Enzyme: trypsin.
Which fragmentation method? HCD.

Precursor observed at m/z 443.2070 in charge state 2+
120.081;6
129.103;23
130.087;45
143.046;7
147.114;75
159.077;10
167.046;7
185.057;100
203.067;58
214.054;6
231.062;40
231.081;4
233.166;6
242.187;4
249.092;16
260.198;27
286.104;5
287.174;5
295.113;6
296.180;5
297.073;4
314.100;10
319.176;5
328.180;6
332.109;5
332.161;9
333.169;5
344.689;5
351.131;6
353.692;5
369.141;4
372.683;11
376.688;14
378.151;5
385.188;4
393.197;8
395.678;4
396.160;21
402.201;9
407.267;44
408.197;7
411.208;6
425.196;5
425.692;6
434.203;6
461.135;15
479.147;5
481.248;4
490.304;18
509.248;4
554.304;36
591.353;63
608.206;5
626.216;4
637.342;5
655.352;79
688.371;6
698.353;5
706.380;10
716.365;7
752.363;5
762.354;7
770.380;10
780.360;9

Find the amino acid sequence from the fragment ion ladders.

The 2+ precursor at m/z 443.2070 corresponds to a neutral mass of 884.399 Da.

y series from the C-terminal end, starting value H2O + H+ (19.018):
y1 147.114: +128.096 = K
y2 260.198: +113.084 = L/I
y3 407.267: +147.069 = F
y4 554.304: +147.037 = M(+15.99)
y5 655.352: +101.048 = T
y6 770.380: +115.028 = D
MH+ exceeds the last y ion by 115.03, corresponding to D

From the N-terminus, the b series, with one proton (1.007) as its origin:
b2 231.062: +230.055 = possibly D + D
b3 332.109: +101.047 = T
b4 479.147: +147.038 = M(+15.99)
b5 626.216: +147.069 = F
Going from the last b ion to the whole peptide (MH+ minus water): 241.18 = a mass that would fit K + L/I

The spectrum matches DDTM[Oxidation]FLK, whose calculated mass is 884.395 Da. The ladders do not distinguish L from I.

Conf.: high, 99%
Fragment assignments:
y1 147.114
y2 260.198
y3 407.267
y4 554.304
y5 655.352
y5^2 328.180
y6 770.380
b2 231.062
b3 332.109
b4 479.147
b5 626.216
y1-H2O 129.103
y1-NH3 130.087
y2-H2O 242.187
y4-CH4SO 490.304
y5-CH4SO 591.353
y5-H2O 637.342
y5-CH4SO^2 296.180
y5-H2O^2 319.176
y6-CH4SO 706.380
y6-H2O 752.363
y6-H2O^2 376.688
b3-H2O 314.100
b4-H2O 461.135
b5-H2O 608.206
a2 203.067
precursor-CH4SO^2 411.208
precursor-H2O^2 434.203
int. TM[Oxidation]-H2O 231.081
int. TM[Oxidation] 249.092
int. M[Oxidation]F 295.113
int. TM[Oxidation]F-H2O 378.151
int. TM[Oxidation]F 396.160
int. M[Oxidation]FL 408.197
int. TM[Oxidation]FL 509.248
immonium F 120.081